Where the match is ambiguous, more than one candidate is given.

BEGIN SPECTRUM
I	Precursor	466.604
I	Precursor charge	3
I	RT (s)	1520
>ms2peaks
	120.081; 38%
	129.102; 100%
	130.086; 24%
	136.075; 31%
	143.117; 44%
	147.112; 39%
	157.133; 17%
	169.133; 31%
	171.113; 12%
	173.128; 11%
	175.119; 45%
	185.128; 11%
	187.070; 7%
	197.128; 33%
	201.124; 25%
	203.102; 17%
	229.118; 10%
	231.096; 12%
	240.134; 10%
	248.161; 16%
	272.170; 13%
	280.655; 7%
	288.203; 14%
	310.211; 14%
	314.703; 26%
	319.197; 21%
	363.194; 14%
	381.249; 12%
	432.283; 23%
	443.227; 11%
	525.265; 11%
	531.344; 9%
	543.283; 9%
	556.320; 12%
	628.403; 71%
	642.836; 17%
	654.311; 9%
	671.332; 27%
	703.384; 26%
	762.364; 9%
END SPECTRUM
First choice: VEKGEQVPVIATK
Posterior probability: 99%
Lower-ranked matches: none in contention
Elemental formula: C62H108N16O20; Calculated mass: 1396.7926 Da; Bonds covered: 9 of 12; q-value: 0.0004; Stretches of unproven order: V1-E2, K3-E5
Fragment annotation: y1 (147.11), y2 (248.16), y3 (319.20), y4 (432.28), y5 (531.34), y6 (628.40), y6^2 (314.70), b2 (229.12), b5 (543.28), b6 (671.33), y1-18 (129.10), y1-17 (130.09), b5-18 (525.27), b6-17 (654.31), a2 (201.12), internal-PVI (310.21), internal-PVIA (381.25), internal-KGEQ (443.23)

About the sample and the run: Sample species: Arabidopsis thaliana. Enzymatic digestion was performed using trypsin. Precursors were fragmented using HCD; instrument: Orbitrap Exploris 480.